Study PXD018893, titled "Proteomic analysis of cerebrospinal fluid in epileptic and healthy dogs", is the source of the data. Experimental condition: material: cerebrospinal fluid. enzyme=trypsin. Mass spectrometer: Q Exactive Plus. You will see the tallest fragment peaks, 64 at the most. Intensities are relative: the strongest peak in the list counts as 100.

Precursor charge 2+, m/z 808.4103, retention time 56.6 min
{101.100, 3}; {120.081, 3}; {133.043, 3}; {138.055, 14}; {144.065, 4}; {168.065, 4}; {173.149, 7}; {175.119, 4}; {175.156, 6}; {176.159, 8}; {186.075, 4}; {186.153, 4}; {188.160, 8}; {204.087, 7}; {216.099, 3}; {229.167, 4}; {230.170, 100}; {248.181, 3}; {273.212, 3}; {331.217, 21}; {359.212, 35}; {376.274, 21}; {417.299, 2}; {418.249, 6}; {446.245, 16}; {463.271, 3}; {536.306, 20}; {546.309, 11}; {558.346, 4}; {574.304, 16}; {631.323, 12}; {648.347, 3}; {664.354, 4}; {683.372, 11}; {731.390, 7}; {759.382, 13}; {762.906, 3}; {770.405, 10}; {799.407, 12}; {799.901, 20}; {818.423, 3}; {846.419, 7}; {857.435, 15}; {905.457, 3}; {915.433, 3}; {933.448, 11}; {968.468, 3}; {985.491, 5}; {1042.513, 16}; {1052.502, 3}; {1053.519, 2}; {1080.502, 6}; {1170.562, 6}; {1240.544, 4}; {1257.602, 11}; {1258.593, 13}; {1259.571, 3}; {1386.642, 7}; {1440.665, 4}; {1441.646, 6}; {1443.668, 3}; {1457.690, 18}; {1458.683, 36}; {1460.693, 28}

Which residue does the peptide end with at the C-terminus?
Lysine, written K.

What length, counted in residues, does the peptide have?
10 residues long.

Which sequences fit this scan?
(+229.16)-ESQGQSSFC(+57.02)K(+229.16) - 0.99

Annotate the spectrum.
* 230.17 = tag ion
* 359.21 = b1
* 376.27 = y1
* 331.22 = a1
* 799.90 = p-NH3^2
* 536.31 = y2
* 574.30 = b3
* 1042.51 = y7
* 446.25 = b2
* 857.44 = y5
* 759.38 = b5
* 631.32 = b4
* 799.41 = p-H2O^2
* 1257.60 = y9
* 683.37 = y3
* 933.45 = b7
* 546.31 = a3
* 770.41 = y4
* 731.39 = a5
* 846.42 = b6
* 1080.50 = b8
* 418.25 = a2
* 1170.56 = y8
* 985.49 = y6
* 1240.54 = b9
* 915.43 = b7-H2O
* 120.08 = imm F
* 818.42 = a6
* 216.10 = internal-SQ
* 133.04 = imm C(cam)
* 968.47 = y6-NH3

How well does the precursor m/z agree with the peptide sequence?
Calculated m/z 808.4112 implies an error of -1.1 ppm.

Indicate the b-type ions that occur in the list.
b1, b2, b3, b4, b5, b6, b7, b8 and b9.